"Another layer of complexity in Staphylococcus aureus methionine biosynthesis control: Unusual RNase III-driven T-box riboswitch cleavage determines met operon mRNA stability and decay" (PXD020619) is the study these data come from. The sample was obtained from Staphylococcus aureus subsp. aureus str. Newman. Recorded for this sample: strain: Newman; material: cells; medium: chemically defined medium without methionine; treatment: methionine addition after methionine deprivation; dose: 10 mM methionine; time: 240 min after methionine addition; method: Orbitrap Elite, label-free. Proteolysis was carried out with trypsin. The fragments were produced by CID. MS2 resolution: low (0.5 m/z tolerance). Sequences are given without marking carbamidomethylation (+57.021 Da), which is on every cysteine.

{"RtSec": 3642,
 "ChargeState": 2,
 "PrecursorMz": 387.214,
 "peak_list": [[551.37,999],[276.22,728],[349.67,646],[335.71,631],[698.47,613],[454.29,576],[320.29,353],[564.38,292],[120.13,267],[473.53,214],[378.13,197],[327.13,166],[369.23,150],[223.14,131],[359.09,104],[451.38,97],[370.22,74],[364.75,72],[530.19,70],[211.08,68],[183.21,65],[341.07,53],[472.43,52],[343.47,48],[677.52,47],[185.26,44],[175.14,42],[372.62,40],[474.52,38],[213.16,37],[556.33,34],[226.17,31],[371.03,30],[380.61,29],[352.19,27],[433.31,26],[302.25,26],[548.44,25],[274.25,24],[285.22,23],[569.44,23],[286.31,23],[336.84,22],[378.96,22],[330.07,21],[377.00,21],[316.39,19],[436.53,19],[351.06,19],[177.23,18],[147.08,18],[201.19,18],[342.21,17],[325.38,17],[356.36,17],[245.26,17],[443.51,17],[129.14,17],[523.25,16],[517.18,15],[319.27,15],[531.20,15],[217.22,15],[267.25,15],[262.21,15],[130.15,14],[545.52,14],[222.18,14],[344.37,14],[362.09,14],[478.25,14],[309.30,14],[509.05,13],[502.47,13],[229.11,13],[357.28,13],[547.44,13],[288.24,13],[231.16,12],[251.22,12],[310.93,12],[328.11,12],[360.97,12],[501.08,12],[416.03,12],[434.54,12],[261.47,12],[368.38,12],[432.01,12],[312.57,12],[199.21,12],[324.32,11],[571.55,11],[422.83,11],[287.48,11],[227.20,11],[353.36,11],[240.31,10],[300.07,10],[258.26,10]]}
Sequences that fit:
#1 KPDLPFG, probability 0.95
PTMs: none | Elemental formula: C37H56N8O10 | Theoretical neutral mass: 772.4119 Da | Share of listed intensity explained: 57% | Protein match: Putative aldehyde dehydrogenase (SAV2122, Q99SD6) | Cleavage: one end was not made by the enzyme | Order not fixed by the main ion series: K1-P2
Peak identities:
223.14 y2
320.29 y3
433.31 y4
548.44 y5
226.17 b2
454.29 b4
551.37 b5
276.22 b5 2+
698.47 b6
349.67 b6 2+
302.25 y3-H2O
378.13 precursor-H2O 2+
120.13 immonium F